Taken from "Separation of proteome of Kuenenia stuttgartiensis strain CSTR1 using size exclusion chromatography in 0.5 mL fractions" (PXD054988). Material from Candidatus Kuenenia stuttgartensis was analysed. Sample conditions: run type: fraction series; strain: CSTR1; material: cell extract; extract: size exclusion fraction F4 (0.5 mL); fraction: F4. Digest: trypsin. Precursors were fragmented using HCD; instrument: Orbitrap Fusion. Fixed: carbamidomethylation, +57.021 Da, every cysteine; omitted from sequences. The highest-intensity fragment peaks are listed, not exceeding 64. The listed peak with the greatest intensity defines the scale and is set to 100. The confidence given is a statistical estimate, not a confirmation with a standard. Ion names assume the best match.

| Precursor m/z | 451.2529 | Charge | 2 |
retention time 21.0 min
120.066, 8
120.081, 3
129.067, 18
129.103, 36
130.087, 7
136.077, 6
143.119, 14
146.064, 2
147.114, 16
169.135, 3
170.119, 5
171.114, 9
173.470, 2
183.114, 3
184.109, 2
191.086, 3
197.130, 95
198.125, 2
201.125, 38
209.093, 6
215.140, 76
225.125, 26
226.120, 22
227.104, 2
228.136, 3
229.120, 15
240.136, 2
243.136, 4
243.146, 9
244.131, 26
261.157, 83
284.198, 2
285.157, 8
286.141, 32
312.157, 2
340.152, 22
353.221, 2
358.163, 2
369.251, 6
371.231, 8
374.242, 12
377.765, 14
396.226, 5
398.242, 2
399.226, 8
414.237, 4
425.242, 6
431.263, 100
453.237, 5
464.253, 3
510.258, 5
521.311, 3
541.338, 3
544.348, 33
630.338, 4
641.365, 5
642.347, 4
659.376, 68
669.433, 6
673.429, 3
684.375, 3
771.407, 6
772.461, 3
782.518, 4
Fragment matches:
y1-H2O 129.103
y1-NH3 130.087
int(LG-CO) 143.119
y1 147.114
int(LG) 171.114
int(ID-CO) 201.125
a2 215.140
b2-H2O 225.125
int(IN) 228.136
int(ID) 229.120
b2 243.136
y2-H2O 243.146
y2-NH3 244.131
y2 261.157
int(LGI) 284.198
int(GIN) 285.157
int(DLG) 286.141
b3-H2O 340.152
b3 358.163
y3 374.242
int(LGIN) 398.242
int(IDLG) 399.226
y4-NH3 414.237
y4 431.263
b4-H2O 453.237
b5-H2O 510.258
y5 544.348
y6-H2O 641.365
y6-NH3 642.347
y6 659.376
y7 772.461
Interpretation: EIDLGINK
Certainty: 99%
Other possibilities: -
Mods: none | Molecular formula: C39H68N10O14 | Intensity explained: 72% | Bonds covered: 7 of 7 | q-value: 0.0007 | Taxon: Kuenenia stuttgartiensis | Order taken from the database: none